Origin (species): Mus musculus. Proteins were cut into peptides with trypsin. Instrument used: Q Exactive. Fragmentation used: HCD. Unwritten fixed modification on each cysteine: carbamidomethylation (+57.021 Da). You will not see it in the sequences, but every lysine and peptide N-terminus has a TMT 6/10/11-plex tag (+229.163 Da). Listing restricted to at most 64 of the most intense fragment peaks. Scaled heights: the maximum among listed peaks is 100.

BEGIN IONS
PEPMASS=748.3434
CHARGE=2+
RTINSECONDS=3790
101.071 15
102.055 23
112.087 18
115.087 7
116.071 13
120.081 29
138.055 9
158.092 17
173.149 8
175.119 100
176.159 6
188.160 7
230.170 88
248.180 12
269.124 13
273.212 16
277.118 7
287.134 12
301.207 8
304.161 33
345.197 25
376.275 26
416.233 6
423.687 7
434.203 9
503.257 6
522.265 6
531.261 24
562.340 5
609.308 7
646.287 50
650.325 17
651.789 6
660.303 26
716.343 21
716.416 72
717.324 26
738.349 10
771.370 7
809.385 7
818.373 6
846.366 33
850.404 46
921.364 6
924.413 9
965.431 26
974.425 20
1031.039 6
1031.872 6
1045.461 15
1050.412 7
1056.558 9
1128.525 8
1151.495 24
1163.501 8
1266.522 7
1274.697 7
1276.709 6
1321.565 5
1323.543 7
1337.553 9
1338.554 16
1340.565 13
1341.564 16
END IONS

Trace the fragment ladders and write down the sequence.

Precursor record: m/z 748.3434 | charge 2+ | neutral mass 1494.672 Da.

y ions: C-terminus first, starting mass water plus a proton (19.018):
y1 175.119: +156.101 = R
y2 304.161: +129.042 = E
y4 522.265: +218.104 = a gap that could be A + F
y5 650.325: +128.060 = Q
y7 850.404: +200.079 = a gap that could be A + E
y8 965.431: +115.027 = D
y ion 1151.495: +186.064 = a gap that could be W, or A + D, or E + G
Delta (MH+ - last y): 344.18 = D with the terminal +229.16

From the N-terminus, the b series, with one proton (1.007) as its origin:
b1 345.197: +344.190 = D with the terminal +229.16
b2 416.233: +71.036 = A
b3 531.261: +115.028 = D
b4 646.287: +115.026 = D
b5 717.324: +71.037 = A
b6 846.366: +129.042 = E
b7 974.425: +128.059 = Q
b8 1045.461: +71.036 = A
b10 1321.565: +276.104 = a gap that could be E + F
Remainder from the last b ion to MH+ minus water: 156.10 = R

Across the two ladders, b 1045.461 to the complement of y 304.161: 147.06 = F

DADDAEQAFER, calculated mass 1494.679 Da, is the peptide that was matched.

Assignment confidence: 0.99
Ions assigned:
101.071  immonium Q
102.055  immonium E
112.087  immonium R-NH3
120.081  immonium F
158.092  y1-NH3
175.119  y1
230.170  intact tag
277.118  int FE
287.134  y2-NH3
304.161  y2
345.197  b1
416.233  b2
434.203  y3-NH3
522.265  y4
531.261  b3
646.287  b4
650.325  y5
717.324  b5
818.373  a6
846.366  b6
850.404  y7
965.431  y8
974.425  b7
1045.461  b8
1151.495  y10
1321.565  b10